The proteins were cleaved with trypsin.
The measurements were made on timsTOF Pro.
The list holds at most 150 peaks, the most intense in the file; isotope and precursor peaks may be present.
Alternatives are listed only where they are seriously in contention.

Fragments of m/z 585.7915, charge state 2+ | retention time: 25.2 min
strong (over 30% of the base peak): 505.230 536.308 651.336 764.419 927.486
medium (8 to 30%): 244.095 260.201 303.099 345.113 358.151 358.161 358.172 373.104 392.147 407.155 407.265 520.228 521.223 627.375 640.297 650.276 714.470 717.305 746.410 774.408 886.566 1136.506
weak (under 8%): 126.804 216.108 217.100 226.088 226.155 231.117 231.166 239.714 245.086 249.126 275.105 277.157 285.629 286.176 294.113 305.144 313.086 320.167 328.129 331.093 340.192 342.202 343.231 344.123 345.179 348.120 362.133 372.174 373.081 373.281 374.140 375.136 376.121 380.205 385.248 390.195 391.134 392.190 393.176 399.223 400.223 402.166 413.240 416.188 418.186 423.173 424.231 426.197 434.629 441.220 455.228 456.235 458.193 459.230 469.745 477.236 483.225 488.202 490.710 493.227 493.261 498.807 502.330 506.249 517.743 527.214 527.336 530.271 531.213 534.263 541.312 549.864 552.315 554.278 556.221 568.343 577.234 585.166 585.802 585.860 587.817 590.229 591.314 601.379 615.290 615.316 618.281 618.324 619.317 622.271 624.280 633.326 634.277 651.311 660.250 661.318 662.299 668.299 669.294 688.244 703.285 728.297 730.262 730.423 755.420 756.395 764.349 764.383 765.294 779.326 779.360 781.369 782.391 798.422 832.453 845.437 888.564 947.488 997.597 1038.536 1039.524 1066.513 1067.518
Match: NEYLDEFIK
Confidence: 99%
Calculated mass: 1169.5605 Da; Precursor mass error: +6.8 ppm; Matched intensity: 42%; Cleavages seen: 6 of 8; Protein match: Kelch domain-containing protein, putative (PBANKA_1429200, A0A509AS09); Protein positions: 166-174; Organism: Plasmodium berghei; Precursor neutral mass: 1169.568 Da; Order taken from the database: N1-E2, I8-K9
Interpreted peaks: b2 at 244.095, y2 at 260.201, internal-LDE at 358.161, internal-DEF at 392.147, b3 at 407.155, y3 at 407.265, internal-LDEF at 505.230, internal-EYLD at 521.223, y4 at 536.308, y5-H2O at 633.326, y5 at 651.336, y6-H2O at 746.410, y6 at 764.419, y7 at 927.486